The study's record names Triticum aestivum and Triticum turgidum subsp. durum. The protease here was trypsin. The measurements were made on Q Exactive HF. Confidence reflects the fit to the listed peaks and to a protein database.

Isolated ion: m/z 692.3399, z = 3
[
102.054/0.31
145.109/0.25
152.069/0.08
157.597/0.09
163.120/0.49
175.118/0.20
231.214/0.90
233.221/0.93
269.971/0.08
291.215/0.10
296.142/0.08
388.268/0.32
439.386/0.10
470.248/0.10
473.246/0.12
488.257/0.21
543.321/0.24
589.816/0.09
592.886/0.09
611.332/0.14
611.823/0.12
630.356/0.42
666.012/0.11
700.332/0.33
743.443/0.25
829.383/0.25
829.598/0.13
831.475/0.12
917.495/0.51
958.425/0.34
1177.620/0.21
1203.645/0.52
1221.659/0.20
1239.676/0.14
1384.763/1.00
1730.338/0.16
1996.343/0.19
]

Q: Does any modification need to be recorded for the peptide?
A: Yes. To be listed: an iTRAQ 4-plex tag on the N-terminus.

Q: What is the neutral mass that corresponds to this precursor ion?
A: Result 2073.998 Da; calc: (m/z − 1.00728) × 3.

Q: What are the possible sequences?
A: (+144.10)-QQSPDEEEASSLSPTVAR [firm]

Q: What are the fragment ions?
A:
102.054  imm(E)
145.109  whole tag
175.118  y1
470.248  b3-H2O
488.257  b3
543.321  y5
630.356  y6
700.332  b5
743.443  y7
829.383  b6
917.495  y9
958.425  b7

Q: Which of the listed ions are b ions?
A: b3, b5, b6 and b7.

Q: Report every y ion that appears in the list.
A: y1, y5, y6, y7 and y9.